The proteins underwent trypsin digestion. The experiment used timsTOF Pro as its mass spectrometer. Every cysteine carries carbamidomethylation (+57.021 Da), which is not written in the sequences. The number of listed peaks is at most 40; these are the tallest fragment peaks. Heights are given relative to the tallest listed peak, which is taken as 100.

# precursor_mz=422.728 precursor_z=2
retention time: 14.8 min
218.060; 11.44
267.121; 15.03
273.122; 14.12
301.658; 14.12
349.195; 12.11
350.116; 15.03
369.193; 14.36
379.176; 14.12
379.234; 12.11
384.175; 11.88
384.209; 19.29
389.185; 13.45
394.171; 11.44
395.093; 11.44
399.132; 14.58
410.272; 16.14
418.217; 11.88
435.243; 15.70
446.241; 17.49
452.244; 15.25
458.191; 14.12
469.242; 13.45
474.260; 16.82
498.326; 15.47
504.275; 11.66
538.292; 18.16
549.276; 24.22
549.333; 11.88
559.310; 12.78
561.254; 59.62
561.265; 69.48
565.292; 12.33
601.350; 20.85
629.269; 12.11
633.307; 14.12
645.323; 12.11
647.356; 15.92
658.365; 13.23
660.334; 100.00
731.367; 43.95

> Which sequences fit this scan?
LAVDAAER, probability 0.99

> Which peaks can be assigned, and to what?
y4 at 446.24; y5 at 561.27; y6 at 660.33; y7 at 731.37; b5-H2O at 452.24

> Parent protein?
Cell division protein FtsA (ftsA, Q57C83), residues 85 to 92.

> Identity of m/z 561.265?
The signal at m/z 561.265 is annotated y5: the last 5 residues (DAAER), charge 1+.

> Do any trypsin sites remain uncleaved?
No missed cleavages.